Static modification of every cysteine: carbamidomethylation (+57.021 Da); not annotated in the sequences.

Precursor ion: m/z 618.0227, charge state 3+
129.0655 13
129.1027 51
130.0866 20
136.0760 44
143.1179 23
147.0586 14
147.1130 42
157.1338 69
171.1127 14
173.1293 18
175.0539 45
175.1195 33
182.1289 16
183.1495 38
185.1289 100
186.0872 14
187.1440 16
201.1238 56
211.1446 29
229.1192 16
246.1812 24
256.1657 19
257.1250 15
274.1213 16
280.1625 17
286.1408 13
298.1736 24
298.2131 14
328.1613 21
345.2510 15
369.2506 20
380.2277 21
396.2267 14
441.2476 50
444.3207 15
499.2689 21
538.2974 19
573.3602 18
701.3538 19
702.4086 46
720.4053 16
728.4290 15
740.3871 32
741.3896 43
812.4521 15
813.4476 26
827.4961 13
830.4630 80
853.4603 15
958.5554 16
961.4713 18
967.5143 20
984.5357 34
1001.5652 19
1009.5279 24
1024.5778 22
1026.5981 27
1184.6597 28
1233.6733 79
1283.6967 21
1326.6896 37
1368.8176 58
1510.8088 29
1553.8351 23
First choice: IAAGQPLSIK(+43.01)QEEVVVK
ID confidence: 90%
Modified residues: carbamylation on K10; Molecular formula: C82H142N22O26; Calculated monoisotopic mass: 1851.0466 Da; Precursor mass error: -0.2 ppm; Intensity explained: 46%; Cleavages seen: 12 of 16; Measured neutral mass: 1851.046 Da; Stretches of unproven order: I1-A2, G4-Q5, L7-I9
Fragment annotation: y1-18 at 129.1027, y1-17 at 130.0866, y1 at 147.1130, a2 at 157.1338, y3^2 at 173.1293, b2 at 185.1289, y2 at 246.1812, b3 at 256.1657, internal AGQ at 257.1250, internal PLS-18 at 280.1625, internal PLS at 298.1736, internal VVV at 298.2131, internal AAGQ at 328.1613, y3 at 345.2510, internal GQPL at 396.2267, b5 at 441.2476, y4 at 444.3207, b6 at 538.2974, y5 at 573.3602, y6 at 702.4086, b8-18 at 720.4053, y7-18 at 812.4521, y7-17 at 813.4476, y7 at 830.4630, y8-17 at 984.5357, y8 at 1001.5652, y10-17 at 1184.6597

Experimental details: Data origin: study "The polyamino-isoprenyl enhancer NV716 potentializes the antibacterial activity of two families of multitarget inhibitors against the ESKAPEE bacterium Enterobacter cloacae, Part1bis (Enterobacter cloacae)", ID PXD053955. Species sampled: Enterobacter cloacae. The study tests whether the membrane-permeabilizing enhancer NV716 lets oxadiazolone (OX) and cyclipostin/cyclophostin (CyC) inhibitors act on Enterobacter cloacae. It identifies their protein targets by click-chemistry activity-based protein profiling. Cultures were treated with alkyne probes iBPyneOX or CyC32yne plus NV716, or DMSO plus NV716 as the control. Biotin-clicked proteins were enriched on streptavidin and compared by label-free quantification. Protease used: trypsin. Instrument: Q Exactive Plus. Charge deconvolution was applied to those fragments whose charge was readable.